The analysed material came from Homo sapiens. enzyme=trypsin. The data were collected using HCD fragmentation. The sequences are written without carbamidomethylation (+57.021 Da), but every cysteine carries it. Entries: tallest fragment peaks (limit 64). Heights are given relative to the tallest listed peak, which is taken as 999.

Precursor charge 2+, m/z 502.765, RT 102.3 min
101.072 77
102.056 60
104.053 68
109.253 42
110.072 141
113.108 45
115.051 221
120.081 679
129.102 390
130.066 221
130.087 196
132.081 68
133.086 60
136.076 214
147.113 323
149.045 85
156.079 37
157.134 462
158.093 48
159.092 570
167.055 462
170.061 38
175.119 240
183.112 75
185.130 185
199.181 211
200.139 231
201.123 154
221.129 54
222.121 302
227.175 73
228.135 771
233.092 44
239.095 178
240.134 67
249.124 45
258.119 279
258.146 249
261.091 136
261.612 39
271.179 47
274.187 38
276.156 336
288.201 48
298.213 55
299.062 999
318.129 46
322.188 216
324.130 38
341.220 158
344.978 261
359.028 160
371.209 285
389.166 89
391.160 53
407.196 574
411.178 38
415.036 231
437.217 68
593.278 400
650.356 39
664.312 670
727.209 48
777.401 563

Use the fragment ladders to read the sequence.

The precursor at m/z 502.765 with charge 2+ has a neutral mass of 1003.515 Da.

y series, C-terminal end first, starting from the mass of water plus a proton (19.018):
y1 147.113: +128.095 = K
y2 276.156: +129.043 = E
y3 407.196: +131.040 = M
y4 593.278: +186.082 = W
y5 664.312: +71.034 = A
y6 777.401: +113.089 = L/I
Taking the last y ion from MH+ leaves 227.12 = a gap that fits A + R, or L/I + N, or Q + V (order open)

b fragments, read from the N-terminus, starting with one proton (1.007):
b 115.051: +114.044 = a mass that would fit N, or G + G
b 228.135: +113.084 = L/I
b 341.220: +113.085 = L/I

From these steps alone: <114.044>LLAWMEK. L is written for L/I.

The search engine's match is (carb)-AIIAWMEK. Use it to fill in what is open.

The gap of 114.044 is (carb)-A, calculated 114.043.
Total: 1003.516 Da calculated, 1003.515 Da from the precursor.

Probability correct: 99%
Peak labels: 147.113 y_1+, 276.156 y_2+, 407.196 y_3+, 593.278 y_4+, 664.312 y_5+, 777.401 y_6+, 115.051 b_1+, 228.135 b_2+, 341.220 b_3+, 129.102 y_1-H2O+, 130.087 y_1-NH3+, 258.146 y_2-H2O+, 200.139 a_2+, 157.134 int(IA-CO), 185.130 int(IA), 199.181 int(II-CO), 227.175 int(II), 261.091 int(ME), 298.213 int(IIA), 318.129 int(WM), 371.209 int(IAW), 389.166 int(AWM), 102.056 imm. E, 104.053 imm. M, 159.092 imm. W